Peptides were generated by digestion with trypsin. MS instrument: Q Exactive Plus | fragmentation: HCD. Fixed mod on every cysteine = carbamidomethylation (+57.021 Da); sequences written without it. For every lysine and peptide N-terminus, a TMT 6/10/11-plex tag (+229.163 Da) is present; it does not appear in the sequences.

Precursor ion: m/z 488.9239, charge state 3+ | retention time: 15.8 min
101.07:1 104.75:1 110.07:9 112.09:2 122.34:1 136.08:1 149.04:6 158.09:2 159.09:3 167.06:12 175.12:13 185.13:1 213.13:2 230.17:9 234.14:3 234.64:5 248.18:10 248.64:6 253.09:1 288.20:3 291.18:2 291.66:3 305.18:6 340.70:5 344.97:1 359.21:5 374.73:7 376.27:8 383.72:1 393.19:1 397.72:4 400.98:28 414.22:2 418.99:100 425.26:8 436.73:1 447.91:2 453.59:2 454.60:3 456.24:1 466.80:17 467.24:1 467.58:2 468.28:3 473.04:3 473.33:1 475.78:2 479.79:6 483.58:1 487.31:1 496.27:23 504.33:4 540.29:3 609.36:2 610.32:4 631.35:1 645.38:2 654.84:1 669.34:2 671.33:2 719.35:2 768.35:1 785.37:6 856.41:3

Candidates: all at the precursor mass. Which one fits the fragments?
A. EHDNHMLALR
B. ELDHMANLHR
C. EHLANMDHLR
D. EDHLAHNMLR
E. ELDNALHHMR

EHLANMDHLR (C). Count the b and y ions that match: 5 for A, 4 for B, 16 for C, 4 for D and 2 for E.

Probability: 0.99
Peak identities: 110.07 immonium H | 112.09 immonium R-NH3 | 158.09 y1-NH3 | 175.12 y1 | 213.13 y3^2+ | 230.17 tag ion | 248.64 b2^2+ | 288.20 y2 | 305.18 b3^2+ | 340.70 b4^2+ | 359.21 b1 | 393.19 y6^2+ | 397.72 b5^2+ | 425.26 y3 | 468.28 a2 | 496.27 b2 | 540.29 y4 | 609.36 b3 | 671.33 y5 | 768.35 y6-NH3 | 785.37 y6 | 856.41 y7